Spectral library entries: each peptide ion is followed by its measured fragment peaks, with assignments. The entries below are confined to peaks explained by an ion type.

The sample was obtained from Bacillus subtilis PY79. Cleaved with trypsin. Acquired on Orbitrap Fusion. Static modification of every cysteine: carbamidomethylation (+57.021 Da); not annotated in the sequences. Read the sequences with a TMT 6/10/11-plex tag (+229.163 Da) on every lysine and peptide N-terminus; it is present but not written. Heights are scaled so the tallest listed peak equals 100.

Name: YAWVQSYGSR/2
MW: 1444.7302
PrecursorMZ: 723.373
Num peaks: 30
101.071 3 Imm-Q
112.087 2 Imm-R-NH3
136.076 12 Imm-Y
159.092 7 Imm-W
175.119 17 y1
230.171 100 tag ion
245.125 3 y2-NH3
302.147 7 y3-NH3
315.167 12 int(VQS)
319.173 3 y3
357.193 3 int(AWV)
365.240 14 a1
393.235 22 b1
436.277 7 a2
464.272 28 b2
465.212 3 y4-NH3
482.237 4 y4
569.269 5 y5
622.357 10 a3
650.352 35 b3
680.303 3 y6-NH3
697.328 6 y6
721.424 4 a4
749.420 20 b4
796.397 11 y7
877.479 10 b5
946.500 5 b6-H2O
964.510 6 b6
982.475 13 y8
1053.513 23 y9
Conf.: 99%

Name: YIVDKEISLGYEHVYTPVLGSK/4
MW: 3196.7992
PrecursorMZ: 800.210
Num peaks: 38
110.072 38 Imm-H
136.076 11 Imm-Y
169.134 5 int(PV-CO)
197.129 4 int(PV)
230.171 26 tag ion
249.099 2 int(EH-H2O)
267.110 3 int(EH)
376.277 16 y1
393.235 5 b1
463.310 6 y2
506.320 3 b2
520.331 22 y3
605.388 2 b3
633.416 22 y4
720.416 9 b4
732.483 4 y5
829.537 30 y6
930.585 4 y7
1093.649 7 y8
1178.723 2 a6
1206.714 14 b6
1291.805 3 a7
1319.791 13 b7
1378.837 2 a8
1388.823 6 b8-H2O
1406.835 21 b8
1491.924 5 a9
1501.908 4 b9-H2O
1519.919 12 b9
1576.941 45 b10
1712.009 17 a11
1740.004 27 b11
1841.051 17 a12
1852.036 2 b12-NH3
1869.047 100 b12
2006.106 35 b13
2105.178 3 b14
2352.276 5 b16-NH3
Conf.: 99%

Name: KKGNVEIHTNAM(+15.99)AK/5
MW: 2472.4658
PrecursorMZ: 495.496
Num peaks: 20
110.071 16 Imm-H
230.170 5 tag ion
376.276 8 y1
447.314 13 y2
530.351 9 y3-CH4SO
601.389 12 y4-CH4SO
665.386 2 y4
1087.756 1 a4
1115.752 10 b4
1186.828 13 a5
1214.825 8 b5
1315.869 23 a6
1343.864 100 b6
1428.954 11 a7
1456.949 30 b7
1566.011 6 a8
1594.007 3 b8
1677.042 7 b9-H2O
1695.050 4 b9
1792.066 5 b10-NH3
Conf.: 90%

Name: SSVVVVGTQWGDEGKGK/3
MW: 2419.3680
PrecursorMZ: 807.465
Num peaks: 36
101.071 4 Imm-Q
159.092 14 Imm-W
171.149 4 int(VV-CO)
199.144 5 int(VV)
230.170 72 tag ion
286.177 4 int(SVV)
289.208 6 a1
317.203 14 b1
376.240 8 a2
376.277 11 y1
404.235 29 b2
433.298 16 y2
475.309 24 a3
485.293 5 b3-H2O
503.304 57 b3
546.327 4 y6++
574.378 12 a4
602.373 100 b4
673.446 7 a5
701.442 83 b5
723.396 5 y9-NH3++
800.509 30 b6
847.579 37 y4
857.532 13 b7
958.609 9 y5-H2O
976.621 54 y5
1086.637 7 b9
1091.649 9 y6
1148.671 43 y7
1334.751 38 y8
1444.760 8 b12
1462.817 7 y9
1620.873 35 y11
1719.962 21 y12
1819.014 15 y13
2420.381 98 precursor
Conf.: 99%

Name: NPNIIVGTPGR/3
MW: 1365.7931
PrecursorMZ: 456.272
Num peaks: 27
112.087 1 Imm-R-NH3
155.082 3 int(PG)
175.119 8 y1
212.103 9 int(PN)
215.114 3 y2-NH3
230.170 11 tag ion
232.141 1 y2
235.130 1 y5-H2O++
312.167 26 y3-NH3
316.219 5 a1
329.194 14 y3
344.214 53 b1
430.242 3 y4
441.267 6 b2
469.253 11 y5-H2O
487.264 34 y5
527.315 15 a3
538.284 8 b3-NH3
555.310 100 b3
568.322 6 y6-H2O
586.332 53 y6
640.400 32 a4
651.368 2 b4-NH3
668.395 45 b4
681.406 2 y7-H2O
699.417 14 y7
781.479 6 b5
Conf.: 99%